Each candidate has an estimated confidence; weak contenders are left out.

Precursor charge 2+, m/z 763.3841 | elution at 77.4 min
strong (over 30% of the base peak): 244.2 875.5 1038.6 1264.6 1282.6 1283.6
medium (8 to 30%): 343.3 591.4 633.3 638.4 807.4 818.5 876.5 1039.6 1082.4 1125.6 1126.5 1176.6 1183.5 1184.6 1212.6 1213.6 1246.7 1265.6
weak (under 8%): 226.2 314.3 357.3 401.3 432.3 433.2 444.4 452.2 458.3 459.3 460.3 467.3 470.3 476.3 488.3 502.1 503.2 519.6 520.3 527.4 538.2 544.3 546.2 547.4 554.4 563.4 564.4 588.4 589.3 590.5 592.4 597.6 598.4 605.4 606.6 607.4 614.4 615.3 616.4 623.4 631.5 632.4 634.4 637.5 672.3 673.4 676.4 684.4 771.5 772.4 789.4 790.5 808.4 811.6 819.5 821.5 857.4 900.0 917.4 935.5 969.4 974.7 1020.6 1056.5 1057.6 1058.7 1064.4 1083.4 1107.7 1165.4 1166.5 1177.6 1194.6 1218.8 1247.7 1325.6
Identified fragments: 875.5 is y8; 1282.6 is b12; 1283.6 is b12 M+1; 1038.6 is y9; 244.2 is y2; 1264.6 is b12-H2O; 876.5 is y8 M+1; 1212.6 is y11; 1125.6 is y10; 1183.5 is b11; 633.3 is b6-H2O; 591.4 is y5; 818.5 is y7; 1039.6 is y9 M+1; 1082.4 is b10; 343.3 is y3; 807.4 is b8; 1184.6 is b11 M+1; 1213.6 is y11 M+1; 1126.5 is y10 M+1; 789.4 is b8-H2O; 935.5 is b9; 470.3 is b5-H2O; 444.4 is y4; 1064.4 is b10-H2O; 401.3 is b4; 819.5 is y7 M+1; 857.4 is y8-H2O; 1083.4 is b10 M+1; 226.2 is y2-H2O; 314.3 is b3; 623.4 is a6; 634.4 is b6-H2O M+1; 592.4 is y5 M+1; 808.4 is b8 M+1; 1325.6 is y12; 488.3 is b5; 790.5 is b8-H2O M+1; 1020.6 is y9-H2O; 1194.6 is y11-H2O; 917.4 is b9-H2O
First choice: AEISSYGVQM(ox)TVPK
Confidence in the match: confident
Mods: oxidation on M10
Chemical formula: C66H108N16O23S
Theoretical neutral mass: 1524.7494 Da
Bonds covered: 11 of 13
Precursor neutral mass: 1524.754 Da
Order not shown by the fragments: A1-E2, P13-K14

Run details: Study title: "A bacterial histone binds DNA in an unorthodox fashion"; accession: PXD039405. Experimental condition: organism: Bdellovibrio bacteriovorus; material: cells; extract: sucrose gradient top fraction (soluble cytosolic proteins); method: LTQ Orbitrap Velos, CID, 120 min stepped gradient. For digestion, trypsin was used. The spectra were recorded with CID fragmentation. Fragment m/z values are accurate only to about 0.5.